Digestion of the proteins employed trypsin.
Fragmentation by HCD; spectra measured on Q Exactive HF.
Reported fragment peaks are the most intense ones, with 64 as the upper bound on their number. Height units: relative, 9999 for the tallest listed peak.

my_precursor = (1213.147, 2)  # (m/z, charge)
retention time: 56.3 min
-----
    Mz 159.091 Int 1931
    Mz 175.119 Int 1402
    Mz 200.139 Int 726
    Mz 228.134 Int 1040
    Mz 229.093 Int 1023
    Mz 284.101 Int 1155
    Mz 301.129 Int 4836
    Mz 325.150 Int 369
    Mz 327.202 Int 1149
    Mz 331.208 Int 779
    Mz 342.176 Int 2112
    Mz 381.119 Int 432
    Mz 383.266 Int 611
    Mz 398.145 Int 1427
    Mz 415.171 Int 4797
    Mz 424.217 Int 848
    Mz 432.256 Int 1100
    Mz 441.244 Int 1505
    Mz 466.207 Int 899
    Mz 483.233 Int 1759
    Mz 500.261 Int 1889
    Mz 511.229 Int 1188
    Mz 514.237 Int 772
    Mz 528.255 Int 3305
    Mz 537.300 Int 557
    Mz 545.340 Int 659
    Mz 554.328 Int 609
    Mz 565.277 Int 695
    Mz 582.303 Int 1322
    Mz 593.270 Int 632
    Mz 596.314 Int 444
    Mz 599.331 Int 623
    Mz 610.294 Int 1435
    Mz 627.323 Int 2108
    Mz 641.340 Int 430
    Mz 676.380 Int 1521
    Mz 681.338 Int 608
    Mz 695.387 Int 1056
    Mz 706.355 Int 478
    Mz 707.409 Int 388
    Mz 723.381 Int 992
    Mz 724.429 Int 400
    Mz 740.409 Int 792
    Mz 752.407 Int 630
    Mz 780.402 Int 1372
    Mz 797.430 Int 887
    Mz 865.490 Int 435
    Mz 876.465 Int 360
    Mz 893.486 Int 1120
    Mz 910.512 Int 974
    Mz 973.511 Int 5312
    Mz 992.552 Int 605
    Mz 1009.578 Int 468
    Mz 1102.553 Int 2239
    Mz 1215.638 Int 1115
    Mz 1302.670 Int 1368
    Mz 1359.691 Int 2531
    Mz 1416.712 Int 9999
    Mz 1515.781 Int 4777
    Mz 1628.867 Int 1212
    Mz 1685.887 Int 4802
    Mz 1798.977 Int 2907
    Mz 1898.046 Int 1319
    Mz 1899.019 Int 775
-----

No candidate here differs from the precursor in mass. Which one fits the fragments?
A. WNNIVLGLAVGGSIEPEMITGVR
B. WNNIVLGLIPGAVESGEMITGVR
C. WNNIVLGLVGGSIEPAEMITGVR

The peptide is WNNIVLGLVGGSIEPAEMITGVR (C). The b and y ions that match come to 17 for A, 17 for B and 25 for C.

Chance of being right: 99%
Assignments: 159.091 is immonium W; 175.119 is y1; 200.139 is internal NI-CO; 228.134 is internal NI; 229.093 is internal NN; 284.101 is b2-NH3; 301.129 is b2; 327.202 is internal NIV; 331.208 is y3; 342.176 is internal NNI; 383.266 is internal IVLG; 398.145 is b3-NH3; 415.171 is b3; 432.256 is y4; 441.244 is internal NNIV; 500.261 is a4; 511.229 is b4-NH3; 528.255 is b4; 545.340 is y5; 599.331 is a5; 610.294 is b5-NH3; 627.323 is b5; 676.380 is y6; 723.381 is b6-NH3; 740.409 is b6; 780.402 is b7-NH3; 797.430 is b7; 876.465 is y8; 893.486 is b8-NH3; 910.512 is b8; 973.511 is y9; 992.552 is b9-NH3; 1009.578 is b9; 1102.553 is y10; 1215.638 is y11; 1302.670 is y12; 1359.691 is y13; 1416.712 is y14; 1515.781 is y15; 1628.867 is y16; 1685.887 is y17; 1798.977 is y18; 1898.046 is y19